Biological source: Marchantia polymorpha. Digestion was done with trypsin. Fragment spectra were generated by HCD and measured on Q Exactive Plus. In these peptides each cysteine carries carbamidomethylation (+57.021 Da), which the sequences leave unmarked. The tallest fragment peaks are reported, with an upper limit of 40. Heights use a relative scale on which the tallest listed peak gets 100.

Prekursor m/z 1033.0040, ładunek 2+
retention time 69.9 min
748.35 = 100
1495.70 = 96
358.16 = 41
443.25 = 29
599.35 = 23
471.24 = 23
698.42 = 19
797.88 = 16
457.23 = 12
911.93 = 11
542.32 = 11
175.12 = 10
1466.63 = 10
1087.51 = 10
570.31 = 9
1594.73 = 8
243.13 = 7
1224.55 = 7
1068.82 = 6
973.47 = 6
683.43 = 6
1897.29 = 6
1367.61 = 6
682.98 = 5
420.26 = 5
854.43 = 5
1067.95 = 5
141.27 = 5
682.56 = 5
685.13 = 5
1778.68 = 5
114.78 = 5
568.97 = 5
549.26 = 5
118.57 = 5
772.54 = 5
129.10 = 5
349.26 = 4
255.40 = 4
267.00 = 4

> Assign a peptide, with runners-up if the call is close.
1. LEDIVPSSHNCDVPEVVR	0.99

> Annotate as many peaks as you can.
175.12,y1
243.13,b2
358.16,b3
443.25,a4
457.23,EDIV internal
471.24,b4
542.32,a5
570.31,b5
599.35,y5
698.42,y6
748.35,y13²⁺
797.88,y14²⁺
854.43,y15²⁺
911.93,y16²⁺
973.47,y8
1087.51,y9
1367.61,b12
1466.63,b13
1495.70,y13

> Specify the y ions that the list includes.
y1, y5, y6, y8, y9, y13, y14, y15 and y16.

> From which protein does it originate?
Translation initiation factor 5A C-terminal domain-containing protein (AXG93_2402s1310, A0A176VUV1), residues 243 to 260 (not unique: other genes encoding it, 1).

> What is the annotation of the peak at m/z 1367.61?
The signal at m/z 1367.61 is annotated b12: the first 12 residues (LEDIVPSSHNCD), charge 1+.

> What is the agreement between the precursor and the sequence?
We calculate m/z 1033.0046, so the error is -0.6 ppm.